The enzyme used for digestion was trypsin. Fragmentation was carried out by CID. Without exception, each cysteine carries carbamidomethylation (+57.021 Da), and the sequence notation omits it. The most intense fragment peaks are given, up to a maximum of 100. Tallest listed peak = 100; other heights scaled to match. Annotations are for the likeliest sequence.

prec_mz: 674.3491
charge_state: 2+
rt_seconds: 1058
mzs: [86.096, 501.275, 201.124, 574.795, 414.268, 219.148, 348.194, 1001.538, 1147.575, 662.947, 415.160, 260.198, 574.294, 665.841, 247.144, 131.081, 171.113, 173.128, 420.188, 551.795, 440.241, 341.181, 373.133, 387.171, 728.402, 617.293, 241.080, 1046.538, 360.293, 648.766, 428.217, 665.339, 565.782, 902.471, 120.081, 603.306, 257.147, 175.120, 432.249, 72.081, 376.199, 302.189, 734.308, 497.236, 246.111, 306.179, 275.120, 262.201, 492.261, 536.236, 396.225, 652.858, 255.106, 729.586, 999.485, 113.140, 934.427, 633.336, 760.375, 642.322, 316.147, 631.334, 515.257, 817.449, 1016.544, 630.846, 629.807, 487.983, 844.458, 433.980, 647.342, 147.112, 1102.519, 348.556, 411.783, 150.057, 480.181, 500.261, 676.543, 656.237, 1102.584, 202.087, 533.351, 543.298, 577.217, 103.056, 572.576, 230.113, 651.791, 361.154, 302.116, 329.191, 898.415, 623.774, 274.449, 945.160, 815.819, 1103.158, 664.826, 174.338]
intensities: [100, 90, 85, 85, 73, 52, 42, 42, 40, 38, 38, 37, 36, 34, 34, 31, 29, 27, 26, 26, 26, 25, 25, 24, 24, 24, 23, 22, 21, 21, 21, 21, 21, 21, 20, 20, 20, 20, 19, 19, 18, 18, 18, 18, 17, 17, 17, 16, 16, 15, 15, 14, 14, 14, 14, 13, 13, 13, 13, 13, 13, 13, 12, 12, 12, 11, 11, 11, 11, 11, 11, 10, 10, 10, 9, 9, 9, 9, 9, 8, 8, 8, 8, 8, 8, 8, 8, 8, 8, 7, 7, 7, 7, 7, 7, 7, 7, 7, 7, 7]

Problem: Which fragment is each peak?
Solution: immonium L/I 86.096, b2 201.124, y4 414.268, y11 1147.575, y11++ 574.294, p-NH3++ 665.841, a2 173.128, b4-H2O 341.181, y6 728.402, y10 1046.538, b5-H2O 428.217, p-H2O++ 665.339, y11-NH3++ 565.782, y8 902.471, immonium V 72.081, int. QPAV 396.225, b9 934.427, y10-NH3++ 515.257, y1 147.112, b11 1102.519

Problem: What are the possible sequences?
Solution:
- SLTGSSSWQPAVK (0.99)

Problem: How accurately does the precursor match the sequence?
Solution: Theoretical m/z 674.3488; mass error +0.5 ppm.

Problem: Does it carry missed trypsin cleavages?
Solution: There are none.

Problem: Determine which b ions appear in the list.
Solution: b2, b9 and b11.

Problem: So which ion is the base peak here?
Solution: The peak at m/z 86.096 is the ion immonium L/I, which here means the immonium ion of leucine or isoleucine.